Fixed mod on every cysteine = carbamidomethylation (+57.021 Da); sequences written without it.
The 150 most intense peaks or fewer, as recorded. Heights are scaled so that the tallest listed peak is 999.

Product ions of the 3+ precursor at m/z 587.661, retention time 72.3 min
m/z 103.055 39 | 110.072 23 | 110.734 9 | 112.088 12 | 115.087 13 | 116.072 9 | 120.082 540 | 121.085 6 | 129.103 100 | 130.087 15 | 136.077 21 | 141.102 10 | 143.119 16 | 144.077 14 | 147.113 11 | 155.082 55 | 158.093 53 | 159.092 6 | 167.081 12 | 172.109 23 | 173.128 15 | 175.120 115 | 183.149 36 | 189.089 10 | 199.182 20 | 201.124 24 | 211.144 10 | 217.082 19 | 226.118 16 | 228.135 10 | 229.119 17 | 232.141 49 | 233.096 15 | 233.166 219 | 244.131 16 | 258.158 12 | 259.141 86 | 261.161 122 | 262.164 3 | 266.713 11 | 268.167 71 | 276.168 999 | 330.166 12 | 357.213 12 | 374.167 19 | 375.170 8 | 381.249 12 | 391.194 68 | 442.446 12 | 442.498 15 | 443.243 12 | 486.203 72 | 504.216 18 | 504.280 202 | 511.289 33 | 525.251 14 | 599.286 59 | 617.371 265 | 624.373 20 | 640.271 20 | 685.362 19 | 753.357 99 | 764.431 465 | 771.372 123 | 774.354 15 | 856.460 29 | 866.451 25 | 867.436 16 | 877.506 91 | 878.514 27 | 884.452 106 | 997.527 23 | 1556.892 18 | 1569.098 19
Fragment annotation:
112.088,immonium R-NH3
120.082,immonium F
121.085,immonium F M+1
155.082,PG internal
158.093,y1-NH3
175.120,y1
183.149,LP-CO internal
189.089,DT-CO internal
201.124,DL-CO internal
211.144,LP internal
217.082,DT internal
229.119,DL internal
233.096,a2
233.166,IF-CO internal
244.131,y4-NH3^2+
258.158,y2-H2O
259.141,y2-NH3
261.161,IF internal
262.164,IF internal M+1
268.167,LPG internal
276.168,y2
330.166,IDT internal
357.213,KDL internal
374.167,y3-NH3
375.170,MKD internal
381.249,LPGI internal
391.194,y3
486.203,b4-H2O
504.216,b4
504.280,y4
599.286,b5-H2O
617.371,y5
753.357,b7-H2O
764.431,y6
771.372,b7
856.460,a8
866.451,b8-H2O
867.436,b8-NH3
877.506,y7
878.514,y7 M+1
884.452,b8
997.527,b9
Ranking:
1. EMKDLPGIIFIIDTR 75%
2. EMKDLPGILFIIDTR 25%

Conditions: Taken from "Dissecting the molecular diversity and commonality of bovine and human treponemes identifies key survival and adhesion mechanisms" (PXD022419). For digestion, trypsin was used. Note that the instrument was Q Exactive.